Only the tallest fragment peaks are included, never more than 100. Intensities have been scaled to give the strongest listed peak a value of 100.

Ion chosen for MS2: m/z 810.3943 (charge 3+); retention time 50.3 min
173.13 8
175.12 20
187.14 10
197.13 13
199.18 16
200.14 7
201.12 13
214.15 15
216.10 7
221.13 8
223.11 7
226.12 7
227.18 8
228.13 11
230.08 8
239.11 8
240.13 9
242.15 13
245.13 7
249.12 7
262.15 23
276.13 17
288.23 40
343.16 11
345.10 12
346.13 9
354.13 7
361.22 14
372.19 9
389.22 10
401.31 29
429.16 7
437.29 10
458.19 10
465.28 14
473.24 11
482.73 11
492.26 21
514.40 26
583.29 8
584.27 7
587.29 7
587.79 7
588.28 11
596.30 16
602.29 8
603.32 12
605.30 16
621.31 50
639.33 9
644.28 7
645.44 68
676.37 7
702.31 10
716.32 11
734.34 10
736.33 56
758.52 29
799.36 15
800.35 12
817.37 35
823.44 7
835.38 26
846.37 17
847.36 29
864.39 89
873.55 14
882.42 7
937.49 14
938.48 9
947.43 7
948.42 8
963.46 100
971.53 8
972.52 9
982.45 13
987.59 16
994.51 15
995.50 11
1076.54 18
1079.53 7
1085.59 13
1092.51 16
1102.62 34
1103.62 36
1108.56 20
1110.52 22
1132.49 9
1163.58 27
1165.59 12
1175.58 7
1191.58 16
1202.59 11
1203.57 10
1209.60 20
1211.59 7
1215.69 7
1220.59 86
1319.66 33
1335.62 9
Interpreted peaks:
175.12  y1+ +R
262.15  y2+ +S
361.22  y3+ +V
492.26  y4+ +M
621.31  y5+ +E
736.33  y6+ +D
864.39  y7+ +Q
963.46  y8+ +V
1076.54  y9+ +L
1163.58  y10+ +S
1220.59  y11+ +G
1319.66  y12+ +V
242.15  b2+ +QL
389.22  b3+ +F
734.34  b6+ +TED
835.38  b7+ +T
982.45  b8+ +F
1110.52  b9+ +Q
846.37  y7-H2O+
847.36  y7-NH3+
1202.59  y11-H2O+
1203.57  y11-NH3+
372.19  b3-NH3+
473.24  b4-NH3+
716.32  b6-H2O+
817.37  b7-H2O+
1092.51  b9-H2O+
1335.62  b12-H2O+
214.15  a2+
173.13  internal-SL-CO
200.14  internal-QV-CO
201.12  internal-SL
221.13  internal-FT-CO
228.13  internal-QV
249.12  internal-FT
276.13  internal-FQ
343.16  internal-VQD
346.13  internal-TED
Proposed sequence: QLFTEDTFQVGSLVQDEMVSR
Estimated confidence: 99%
Molecular formula: C105H165N27O37S; Theoretical neutral mass: 2428.1580 Da; Error: +1.2 ppm; Neutral mass: 2428.161 Da

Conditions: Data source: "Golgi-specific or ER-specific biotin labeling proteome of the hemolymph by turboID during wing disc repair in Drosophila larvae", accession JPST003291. The sample was sourced from Drosophila melanogaster. The sample: material: larval hemolymph; genotype: fat body Mgat2-V5-TurboID (Golgi-targeted); treatment: wing disc ablation. The sample was digested using trypsin. Instrument: Q Exactive (fragmentation by HCD).